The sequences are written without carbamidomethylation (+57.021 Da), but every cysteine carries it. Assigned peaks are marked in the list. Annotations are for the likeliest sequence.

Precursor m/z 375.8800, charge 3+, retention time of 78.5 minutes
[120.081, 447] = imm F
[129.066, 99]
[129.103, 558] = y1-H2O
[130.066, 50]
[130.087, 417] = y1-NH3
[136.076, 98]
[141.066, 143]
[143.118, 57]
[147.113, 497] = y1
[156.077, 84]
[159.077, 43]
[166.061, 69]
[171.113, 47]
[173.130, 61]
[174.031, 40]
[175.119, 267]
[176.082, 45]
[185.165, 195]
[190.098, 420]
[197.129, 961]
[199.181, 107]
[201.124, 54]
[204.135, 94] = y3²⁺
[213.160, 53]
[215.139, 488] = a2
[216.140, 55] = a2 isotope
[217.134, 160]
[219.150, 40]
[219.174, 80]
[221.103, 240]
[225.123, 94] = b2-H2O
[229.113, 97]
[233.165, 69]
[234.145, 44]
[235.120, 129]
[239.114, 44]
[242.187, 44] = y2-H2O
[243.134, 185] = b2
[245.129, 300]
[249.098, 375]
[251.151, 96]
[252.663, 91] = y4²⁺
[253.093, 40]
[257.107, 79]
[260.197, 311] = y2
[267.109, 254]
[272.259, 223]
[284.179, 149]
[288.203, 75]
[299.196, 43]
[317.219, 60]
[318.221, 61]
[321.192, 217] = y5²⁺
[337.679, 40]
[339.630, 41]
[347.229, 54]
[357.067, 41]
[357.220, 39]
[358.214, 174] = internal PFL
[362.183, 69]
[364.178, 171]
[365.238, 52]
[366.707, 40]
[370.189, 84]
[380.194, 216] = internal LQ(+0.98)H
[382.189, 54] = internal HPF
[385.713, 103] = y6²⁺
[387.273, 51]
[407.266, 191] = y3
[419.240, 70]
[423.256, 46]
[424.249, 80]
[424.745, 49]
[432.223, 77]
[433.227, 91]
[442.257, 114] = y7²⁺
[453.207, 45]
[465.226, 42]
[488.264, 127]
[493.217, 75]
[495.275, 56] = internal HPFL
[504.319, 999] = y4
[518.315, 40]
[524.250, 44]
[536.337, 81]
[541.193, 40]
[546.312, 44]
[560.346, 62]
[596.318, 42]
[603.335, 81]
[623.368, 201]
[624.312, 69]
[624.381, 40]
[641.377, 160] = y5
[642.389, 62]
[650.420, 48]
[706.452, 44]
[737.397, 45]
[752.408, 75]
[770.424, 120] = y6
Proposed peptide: ELLQ(+0.98)HPFLK (confidence 99%)
PTMs: deamidation on Q4; Molecular formula: C54H84N12O14; Calculated mass: 1124.6230 Da; Share of listed intensity explained: 42%; Order not shown by the fragments: E1-L2

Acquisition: Species: Homo sapiens. Sample details: run type: fraction series; strain: HEK293; material: cells; dose: 250 µg peptide; fraction: 06. Enzyme: trypsin. Fragmentation by HCD.